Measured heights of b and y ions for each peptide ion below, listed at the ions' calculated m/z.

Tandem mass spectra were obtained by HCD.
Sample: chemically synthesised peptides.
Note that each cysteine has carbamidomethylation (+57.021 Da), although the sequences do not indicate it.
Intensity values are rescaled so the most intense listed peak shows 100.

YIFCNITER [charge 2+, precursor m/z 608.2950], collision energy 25
- 175.119 | 2.0 "y1"
- 277.155 | 33.0 "b2"
- 304.162 | 2.0 "y2"
- 396.687 | 1.0 "y6^2"
- 405.209 | 9.0 "y3"
- 424.223 | 4.0 "b3"
- 470.221 | 34.0 "y7^2"
- 518.293 | 4.0 "y4"
- 526.763 | 4.0 "y8^2"
- 584.254 | 1.0 "b4"
- 632.336 | 13.0 "y5"
- 792.367 | 23.0 "y6"
- 811.381 | 1.0 "b6"
- 939.435 | 100.0 "y7"
- 1052.519 | 4.0 "y8"

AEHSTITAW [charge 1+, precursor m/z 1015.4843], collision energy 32
- 205.097 | 5.4 "y1"
- 276.134 | 2.7 "y2"
- 338.146 | 100.0 "b3"
- 377.182 | 4.1 "y3"
- 425.178 | 55.4 "b4"
- 526.226 | 60.8 "b5"
- 639.310 | 37.8 "b6"
- 740.357 | 24.3 "b7"
- 811.394 | 27.0 "b8"
- 815.405 | 12.2 "y7"

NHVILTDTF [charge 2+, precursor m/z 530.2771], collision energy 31
- 166.086 | 93.0 "y1"
- 252.109 | 72.0 "b2"
- 267.134 | 46.0 "y2"
- 351.178 | 100.0 "b3"
- 464.262 | 68.0 "b4"
- 577.346 | 46.0 "b5"
- 678.393 | 9.0 "b6"
- 793.420 | 32.0 "b7"
- 894.468 | 8.0 "b8"

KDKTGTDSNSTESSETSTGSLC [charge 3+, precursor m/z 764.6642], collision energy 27
- 179.048 | 100.0 "y1"
- 244.129 | 2.0 "b2"
- 292.133 | 26.0 "y2"
- 379.165 | 2.0 "y3"
- 436.186 | 2.0 "y4"
- 517.741 | 1.0 "b10^2"
- 537.234 | 2.0 "y5"
- 568.265 | 2.0 "b11^2"
- 624.266 | 3.0 "y6"
- 632.786 | 4.0 "b12^2"
- 676.302 | 3.0 "b13^2"
- 719.818 | 1.0 "b14^2"
- 746.368 | 3.0 "b7"
- 784.340 | 5.0 "b15^2"
- 833.400 | 1.0 "b8"
- 834.863 | 7.0 "b16^2"
- 878.379 | 7.0 "b17^2"
- 928.903 | 4.0 "b18^2"
- 941.388 | 1.0 "y9"
- 957.414 | 10.0 "b19^2"
- 1000.930 | 33.0 "b20^2"
- 1034.475 | 8.0 "b10"
- 1057.472 | 35.0 "b21^2"
- 1264.565 | 2.0 "b12"